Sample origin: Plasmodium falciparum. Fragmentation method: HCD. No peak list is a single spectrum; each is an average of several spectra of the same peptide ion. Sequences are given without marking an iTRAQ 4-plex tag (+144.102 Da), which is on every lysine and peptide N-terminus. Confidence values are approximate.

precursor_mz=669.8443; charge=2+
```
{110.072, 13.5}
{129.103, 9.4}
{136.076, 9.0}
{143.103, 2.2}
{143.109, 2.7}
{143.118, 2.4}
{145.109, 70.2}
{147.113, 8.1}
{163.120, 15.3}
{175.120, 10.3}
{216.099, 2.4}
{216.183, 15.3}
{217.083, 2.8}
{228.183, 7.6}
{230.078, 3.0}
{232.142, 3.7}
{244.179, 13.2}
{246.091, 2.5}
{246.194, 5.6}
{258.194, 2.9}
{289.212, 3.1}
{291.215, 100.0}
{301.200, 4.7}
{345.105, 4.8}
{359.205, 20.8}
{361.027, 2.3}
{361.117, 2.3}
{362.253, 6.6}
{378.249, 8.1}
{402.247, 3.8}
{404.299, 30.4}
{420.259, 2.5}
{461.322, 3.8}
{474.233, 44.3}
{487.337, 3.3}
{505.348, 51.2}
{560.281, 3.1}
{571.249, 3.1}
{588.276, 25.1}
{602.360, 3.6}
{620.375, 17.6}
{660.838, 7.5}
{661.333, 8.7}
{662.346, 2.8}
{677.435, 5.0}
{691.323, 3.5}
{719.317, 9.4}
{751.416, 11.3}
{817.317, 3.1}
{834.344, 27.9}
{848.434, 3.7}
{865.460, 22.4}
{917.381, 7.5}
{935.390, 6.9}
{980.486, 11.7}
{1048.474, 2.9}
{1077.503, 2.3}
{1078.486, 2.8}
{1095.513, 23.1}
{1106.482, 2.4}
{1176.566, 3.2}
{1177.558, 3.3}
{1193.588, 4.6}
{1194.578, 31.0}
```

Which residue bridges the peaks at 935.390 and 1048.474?
Taking the difference yields 113.084, in agreement with leucine or isoleucine (L/I), residue mass 113.084.

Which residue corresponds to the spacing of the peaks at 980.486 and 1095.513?
A gap of 115.027 fits aspartate (D), residue mass 115.027.

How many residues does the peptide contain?
Its length is 9 residues.

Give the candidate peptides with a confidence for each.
{"VDDNMDTLK": 0.99}

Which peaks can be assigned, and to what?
{"y1+": 291.215, "intact tag": 145.109, "y3+": 505.348, "b3+": 474.233, "y2+": 404.299, "b6+": 834.344, "b4+": 588.276, "y8+": 1095.513, "y6+": 865.460, "b2+": 359.205, "y4+": 620.375, "a1+": 216.183, "b1+": 244.179, "y7+": 980.486, "y5+": 751.416, "b5+": 719.317, "parent-NH3++": 661.333, "parent-H2O++": 660.838, "b7-H2O+": 917.381, "b7+": 935.390, "DDN internal": 345.105, "y6-NH3+": 848.434, "y4-H2O+": 602.360, "a5+": 691.323, "y3-H2O+": 487.337, "b6-NH3+": 817.317, "b4-NH3+": 571.249, "a4+": 560.281, "DN internal": 230.078, "b8+": 1048.474, "y8-NH3+": 1078.486, "DT internal": 217.083, "NM internal": 246.091, "y8-H2O+": 1077.503, "DNM internal": 361.117}

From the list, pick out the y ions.
y1, y2, y3, y4, y5, y6, y7 and y8.

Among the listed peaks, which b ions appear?
b1, b2, b3, b4, b5, b6, b7 and b8.

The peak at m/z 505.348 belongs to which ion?
m/z 505.348 is labelled y3+, which refers to the last 3 residues (TLK), charge 1+.